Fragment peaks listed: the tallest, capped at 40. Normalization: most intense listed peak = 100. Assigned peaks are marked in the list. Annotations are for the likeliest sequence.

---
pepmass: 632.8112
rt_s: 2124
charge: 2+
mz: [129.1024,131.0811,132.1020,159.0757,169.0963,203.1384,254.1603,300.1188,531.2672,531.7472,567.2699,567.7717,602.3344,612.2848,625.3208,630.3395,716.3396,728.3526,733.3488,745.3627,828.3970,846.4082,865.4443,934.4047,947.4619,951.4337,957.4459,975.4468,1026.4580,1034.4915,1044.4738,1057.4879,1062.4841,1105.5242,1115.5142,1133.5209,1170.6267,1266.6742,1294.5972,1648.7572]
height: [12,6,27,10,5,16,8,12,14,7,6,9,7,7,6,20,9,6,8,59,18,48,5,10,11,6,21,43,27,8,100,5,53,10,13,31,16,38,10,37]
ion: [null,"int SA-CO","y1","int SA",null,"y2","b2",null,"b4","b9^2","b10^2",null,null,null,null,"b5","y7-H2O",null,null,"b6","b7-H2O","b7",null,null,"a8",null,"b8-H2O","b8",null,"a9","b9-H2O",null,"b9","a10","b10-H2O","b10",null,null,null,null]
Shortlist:
1. RPYNVDTESAL (prob. 99%)
Mods: none
Error: -1.3 ppm
Share of listed intensity explained: 70%
Backbone bonds with an ion: 8 of 10
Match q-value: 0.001
Precursor neutral mass: 1263.608 Da
Stretches of unproven order: R1-P2, Y3-N4

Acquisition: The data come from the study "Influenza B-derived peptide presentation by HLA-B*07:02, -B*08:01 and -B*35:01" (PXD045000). Sampled organism(s): Homo sapiens. Sample details: strain: C1R.B*07:02; material: B-lymphoblastoid cells; genotype: transfected with HLA-B*07:02; treatment: uninfected; extract: HLA class I peptides immunopurified with W6/32 antibody; fraction: pool 3. A protease was not used on the sample before the peptides were measured. These spectra were measured on Q Exactive.